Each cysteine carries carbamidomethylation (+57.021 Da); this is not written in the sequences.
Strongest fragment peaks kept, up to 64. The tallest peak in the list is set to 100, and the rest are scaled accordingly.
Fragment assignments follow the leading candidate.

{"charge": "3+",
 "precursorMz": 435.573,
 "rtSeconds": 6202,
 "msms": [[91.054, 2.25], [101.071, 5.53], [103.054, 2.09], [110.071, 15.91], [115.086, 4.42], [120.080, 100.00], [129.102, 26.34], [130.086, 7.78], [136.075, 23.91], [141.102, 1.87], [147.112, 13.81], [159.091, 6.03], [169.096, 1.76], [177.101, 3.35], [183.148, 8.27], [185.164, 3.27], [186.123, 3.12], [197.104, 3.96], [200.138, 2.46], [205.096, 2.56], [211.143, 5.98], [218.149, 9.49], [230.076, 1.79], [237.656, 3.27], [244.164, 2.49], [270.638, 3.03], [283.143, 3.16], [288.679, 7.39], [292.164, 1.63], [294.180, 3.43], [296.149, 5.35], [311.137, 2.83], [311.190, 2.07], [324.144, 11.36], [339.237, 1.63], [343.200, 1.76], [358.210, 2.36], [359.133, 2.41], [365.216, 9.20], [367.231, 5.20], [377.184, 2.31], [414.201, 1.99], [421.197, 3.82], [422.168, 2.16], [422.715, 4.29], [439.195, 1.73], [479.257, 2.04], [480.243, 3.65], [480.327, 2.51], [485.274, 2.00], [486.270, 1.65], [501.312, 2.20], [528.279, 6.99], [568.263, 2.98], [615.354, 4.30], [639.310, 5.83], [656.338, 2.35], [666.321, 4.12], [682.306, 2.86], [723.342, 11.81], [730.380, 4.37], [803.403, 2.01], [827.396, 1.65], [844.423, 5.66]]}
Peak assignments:
147.112,y1 +K
218.149,y2 +A
365.216,y3 +F
528.279,y4 +Y
656.338,y5 +Q
803.403,y6 +F
292.164,b2 +YK
129.102,y1-H2O
130.086,y1-NH3
200.138,y2-H2O
639.310,y5-NH3
485.274,b4-NH3
183.148,int(PL-CO)
211.143,int(PL)
283.143,int(YF-CO)
311.137,int(YF)
339.237,int(KPL)
358.210,int(PLF)
439.195,int(FQY)
486.270,int(PLFQ)
101.071,imm(Q)
120.080,imm(F)
136.075,imm(Y)
First choice: YKPLFQYFAK [99%]
Modified residues: none
Theoretical neutral mass: 1303.6965 Da
Explained intensity: 60%
Bond coverage: 7 of 9
Organism: Sparus aurata
Order not fixed by the main ion series: Y1-K2, P3-L4

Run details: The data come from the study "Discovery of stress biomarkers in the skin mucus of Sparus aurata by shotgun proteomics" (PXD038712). The analysed material came from Sparus aurata. Sample conditions: material: skin mucus; treatment: hypoxia. Protease used: trypsin. The instrument was Q Exactive.